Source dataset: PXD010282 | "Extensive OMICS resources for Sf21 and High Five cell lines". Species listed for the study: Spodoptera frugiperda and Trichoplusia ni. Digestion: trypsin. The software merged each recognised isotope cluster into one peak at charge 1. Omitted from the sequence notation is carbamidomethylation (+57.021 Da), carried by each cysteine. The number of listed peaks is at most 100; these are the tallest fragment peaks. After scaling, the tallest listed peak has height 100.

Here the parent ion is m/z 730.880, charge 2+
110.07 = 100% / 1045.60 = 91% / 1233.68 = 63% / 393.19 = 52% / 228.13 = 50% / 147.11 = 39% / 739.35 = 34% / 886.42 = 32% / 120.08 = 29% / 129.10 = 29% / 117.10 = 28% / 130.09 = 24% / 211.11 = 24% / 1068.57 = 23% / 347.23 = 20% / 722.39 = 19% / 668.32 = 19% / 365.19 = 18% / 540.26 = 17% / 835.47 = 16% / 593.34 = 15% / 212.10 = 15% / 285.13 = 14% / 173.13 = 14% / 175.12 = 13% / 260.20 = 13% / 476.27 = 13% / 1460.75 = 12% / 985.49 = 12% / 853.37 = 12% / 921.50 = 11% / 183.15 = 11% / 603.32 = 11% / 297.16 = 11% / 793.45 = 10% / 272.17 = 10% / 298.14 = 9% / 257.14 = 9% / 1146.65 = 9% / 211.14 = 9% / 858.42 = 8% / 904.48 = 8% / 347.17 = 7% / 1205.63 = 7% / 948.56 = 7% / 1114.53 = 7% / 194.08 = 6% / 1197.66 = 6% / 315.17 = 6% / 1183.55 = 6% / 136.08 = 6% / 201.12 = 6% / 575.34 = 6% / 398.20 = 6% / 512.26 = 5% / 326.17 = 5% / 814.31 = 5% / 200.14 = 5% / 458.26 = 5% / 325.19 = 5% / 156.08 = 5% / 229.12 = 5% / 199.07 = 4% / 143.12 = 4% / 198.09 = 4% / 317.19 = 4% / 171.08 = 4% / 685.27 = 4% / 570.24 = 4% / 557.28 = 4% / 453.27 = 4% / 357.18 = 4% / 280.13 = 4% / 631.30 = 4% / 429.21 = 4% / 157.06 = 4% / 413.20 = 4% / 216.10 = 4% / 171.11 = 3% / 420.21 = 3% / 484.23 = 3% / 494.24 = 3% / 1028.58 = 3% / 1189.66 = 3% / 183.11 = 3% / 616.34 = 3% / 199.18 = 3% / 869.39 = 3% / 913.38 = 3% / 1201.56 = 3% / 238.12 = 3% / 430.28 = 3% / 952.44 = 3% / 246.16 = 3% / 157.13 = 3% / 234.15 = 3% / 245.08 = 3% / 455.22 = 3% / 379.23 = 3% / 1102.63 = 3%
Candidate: [Formyl]-QVHFQAFVESLK
Confidence: probable, 90%
PTMs: formylation on the N-terminus
Theoretical neutral mass: 1459.7460 Da
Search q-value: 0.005
Protein match: SFRICE_025813 (LOC118264679, A0A2H1W9H6)
Protein positions: 58-69
Species: Spodoptera frugiperda
Observed mass: 1459.745 Da
Identified fragments: 110.07 imm(H) | 393.19 b3 | 228.13 a2 | 147.11 y1 | 739.35 b6 | 886.42 b7 | 120.08 imm(F) | 129.10 y1-H2O | 130.09 y1-NH3 | 211.11 internal VE-H2O | 1068.57 y9 | 347.23 y3 | 668.32 b5 | 365.19 a3 | 540.26 b4 | 285.13 internal HF | 173.13 internal SL-CO | 260.20 y2 | 476.27 y4 | 1460.75 p | 985.49 b8 | 921.50 y8 | 603.32 y10++ | 793.45 y7 | 257.14 internal HF-CO | 858.42 a7 | 904.48 y8-NH3 | 347.17 internal FQA | 1205.63 y10 | 1114.53 b9 | 1183.55 b10-H2O | 201.12 internal SL | 575.34 y5 | 512.26 a4 | 458.26 y4-H2O | 229.12 internal VE | 157.06 b1 | 413.20 internal HFQ | 484.23 internal HFQA | 183.11 internal SL-H2O | 869.39 b7-NH3 | 1201.56 b10 | 238.12 b2-H2O